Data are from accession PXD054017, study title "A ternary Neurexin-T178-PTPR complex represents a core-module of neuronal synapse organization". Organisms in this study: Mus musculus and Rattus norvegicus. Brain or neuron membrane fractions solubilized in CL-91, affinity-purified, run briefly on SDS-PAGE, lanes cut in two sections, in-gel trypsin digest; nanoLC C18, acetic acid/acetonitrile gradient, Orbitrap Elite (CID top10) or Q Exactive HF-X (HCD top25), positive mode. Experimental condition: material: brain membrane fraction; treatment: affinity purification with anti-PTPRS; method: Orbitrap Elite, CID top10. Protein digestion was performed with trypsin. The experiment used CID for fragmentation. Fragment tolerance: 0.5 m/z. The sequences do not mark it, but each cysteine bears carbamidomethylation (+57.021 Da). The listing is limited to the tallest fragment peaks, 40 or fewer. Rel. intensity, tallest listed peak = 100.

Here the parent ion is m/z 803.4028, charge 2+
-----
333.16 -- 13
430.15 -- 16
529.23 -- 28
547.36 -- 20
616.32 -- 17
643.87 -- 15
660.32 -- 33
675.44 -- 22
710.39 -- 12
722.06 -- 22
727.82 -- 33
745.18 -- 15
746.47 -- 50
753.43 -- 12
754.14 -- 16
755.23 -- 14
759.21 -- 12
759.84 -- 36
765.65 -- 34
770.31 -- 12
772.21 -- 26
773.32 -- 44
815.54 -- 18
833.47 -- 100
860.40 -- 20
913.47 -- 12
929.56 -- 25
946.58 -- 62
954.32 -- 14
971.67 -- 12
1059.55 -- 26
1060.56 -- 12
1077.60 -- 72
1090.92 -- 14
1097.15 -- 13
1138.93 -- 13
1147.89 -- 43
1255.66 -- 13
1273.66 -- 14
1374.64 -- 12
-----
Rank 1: DWAGVMISAQTLTGR, very strong
Theoretical neutral mass: 1604.7981 Da; Mass error: -4.4 ppm; Intensity explained: 62%; Backbone bonds with an ion: 9 of 14; Observed mass: 1604.791 Da; Order not shown by the fragments: D1-G4, T11-L12, G14-R15
What each peak is: 333.16 (y3) | 547.36 (y5) | 675.44 (y6) | 746.47 (y7) | 833.47 (y8) | 946.58 (y9) | 1077.60 (y10) | 430.15 (b4) | 529.23 (b5) | 660.32 (b6) | 773.32 (b7) | 860.40 (b8) | 1059.55 (b10) | 1273.66 (b12) | 1374.64 (b13) | 815.54 (y8-H2O) | 929.56 (y9-NH3) | 643.87 (y13-H2O^2) | 913.47 (b9-H2O) | 1255.66 (b12-H2O)